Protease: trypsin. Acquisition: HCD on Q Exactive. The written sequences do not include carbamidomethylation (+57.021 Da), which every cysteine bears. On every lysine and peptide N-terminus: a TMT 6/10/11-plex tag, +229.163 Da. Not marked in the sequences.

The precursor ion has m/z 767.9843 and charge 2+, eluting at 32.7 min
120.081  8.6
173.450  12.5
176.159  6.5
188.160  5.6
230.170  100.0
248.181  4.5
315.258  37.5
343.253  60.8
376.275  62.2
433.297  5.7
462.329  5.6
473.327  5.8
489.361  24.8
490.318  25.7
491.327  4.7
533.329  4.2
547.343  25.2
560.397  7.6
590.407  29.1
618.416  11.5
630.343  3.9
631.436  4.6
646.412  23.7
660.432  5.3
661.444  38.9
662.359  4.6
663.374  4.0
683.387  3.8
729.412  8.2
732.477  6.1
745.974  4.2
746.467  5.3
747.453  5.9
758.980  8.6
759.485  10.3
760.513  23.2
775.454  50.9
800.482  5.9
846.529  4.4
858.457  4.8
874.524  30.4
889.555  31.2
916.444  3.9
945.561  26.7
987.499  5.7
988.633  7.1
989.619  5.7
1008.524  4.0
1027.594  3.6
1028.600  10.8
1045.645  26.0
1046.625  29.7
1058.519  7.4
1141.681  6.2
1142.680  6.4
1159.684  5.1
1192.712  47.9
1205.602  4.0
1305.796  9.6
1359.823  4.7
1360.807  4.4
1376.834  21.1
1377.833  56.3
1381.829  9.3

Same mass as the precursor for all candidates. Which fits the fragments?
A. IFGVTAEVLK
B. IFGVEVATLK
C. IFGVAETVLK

The peptide is IFGVEVATLK (B). b and y ion matches: 13 for A, 16 for B and 12 for C.

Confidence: 99%
Fragment matches:
mz,ion
376.275,y1
489.361,y2
590.407,y3
661.444,y4
760.513,y5
889.555,y6
1045.645,y8
1192.712,y9
343.253,b1
490.318,b2
547.343,b3
646.412,b4
775.454,b5
874.524,b6
945.561,b7
1159.684,b9
1028.600,b8-H2O
1141.681,b9-H2O
315.258,a1
462.329,a2
618.416,a4
846.529,a6
758.980,precursor-H2O++
120.081,imm(F)
230.170,cleaved tag
759.485,precursor-H2O++ 13C
1142.680,b9-H2O 13C